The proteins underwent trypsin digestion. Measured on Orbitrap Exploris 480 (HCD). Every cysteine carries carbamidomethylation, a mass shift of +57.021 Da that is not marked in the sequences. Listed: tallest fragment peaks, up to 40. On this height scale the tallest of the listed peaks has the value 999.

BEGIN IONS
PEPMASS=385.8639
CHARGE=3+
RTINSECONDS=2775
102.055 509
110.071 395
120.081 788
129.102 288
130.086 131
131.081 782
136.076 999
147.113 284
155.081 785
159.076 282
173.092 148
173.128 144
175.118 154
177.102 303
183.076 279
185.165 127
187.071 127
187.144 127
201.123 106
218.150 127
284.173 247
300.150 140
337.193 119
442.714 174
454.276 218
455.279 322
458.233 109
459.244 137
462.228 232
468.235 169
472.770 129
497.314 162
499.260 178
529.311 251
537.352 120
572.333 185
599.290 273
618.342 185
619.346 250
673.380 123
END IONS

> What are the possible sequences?
SALDGLHTEGR (prob. 0.99)

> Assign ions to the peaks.
E immonium 102.055, H immonium 110.071, a2 131.081, b2 159.076, y1 175.118, y5 2+ 300.150, y8 2+ 442.714, y4 462.228, y9 2+ 499.260, y5 599.290

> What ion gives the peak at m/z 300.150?
Peak m/z 300.150 -> y5 2+: the last 5 residues (HTEGR), charge 2+.

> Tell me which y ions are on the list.
y1, y4, y5, y8 and y9.